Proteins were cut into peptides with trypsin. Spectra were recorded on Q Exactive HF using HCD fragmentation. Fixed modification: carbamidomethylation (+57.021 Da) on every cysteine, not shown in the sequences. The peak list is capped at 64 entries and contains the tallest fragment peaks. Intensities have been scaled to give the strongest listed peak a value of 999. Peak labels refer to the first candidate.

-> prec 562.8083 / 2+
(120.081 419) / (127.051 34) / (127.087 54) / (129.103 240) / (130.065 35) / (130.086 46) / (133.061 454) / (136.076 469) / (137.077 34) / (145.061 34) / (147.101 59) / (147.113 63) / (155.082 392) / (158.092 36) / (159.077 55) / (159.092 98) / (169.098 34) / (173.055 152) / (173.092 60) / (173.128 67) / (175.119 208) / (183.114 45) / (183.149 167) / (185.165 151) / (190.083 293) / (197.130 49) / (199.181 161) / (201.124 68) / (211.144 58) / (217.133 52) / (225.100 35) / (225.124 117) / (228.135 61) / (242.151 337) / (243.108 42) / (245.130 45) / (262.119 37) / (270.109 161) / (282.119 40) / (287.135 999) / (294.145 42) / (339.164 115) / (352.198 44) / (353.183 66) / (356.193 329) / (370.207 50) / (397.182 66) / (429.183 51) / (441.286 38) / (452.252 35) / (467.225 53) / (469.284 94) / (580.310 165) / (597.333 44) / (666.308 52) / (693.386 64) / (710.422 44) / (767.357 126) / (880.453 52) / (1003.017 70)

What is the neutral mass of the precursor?
1123.602 Da [(m/z − 1.00728) × 2].

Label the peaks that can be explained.
127.087: internal PG-CO
133.061: y1
155.082: internal PG
173.055: y2-NH3
190.083: y2
225.124: b2-NH3
228.135: internal NL
242.151: b2
243.108: internal QN
270.109: y3-NH3
287.135: y3
339.164: b3-NH3
356.193: b3
370.207: internal QLQ
397.182: y4-H2O
441.286: a4
452.252: b4-NH3
469.284: b4
580.310: b5-NH3
597.333: b5
710.422: b6

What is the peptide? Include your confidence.
LQNLQLQPGN
Conf.: secure, 99%

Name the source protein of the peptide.
Sterol carrier protein 2 (SCP2, P22307), residues 535 to 544.

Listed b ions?
b2, b3, b4, b5 and b6.

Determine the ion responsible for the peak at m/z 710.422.
That's b6 at m/z 710.422, in other words the first 6 residues (LQNLQL), charge 1+.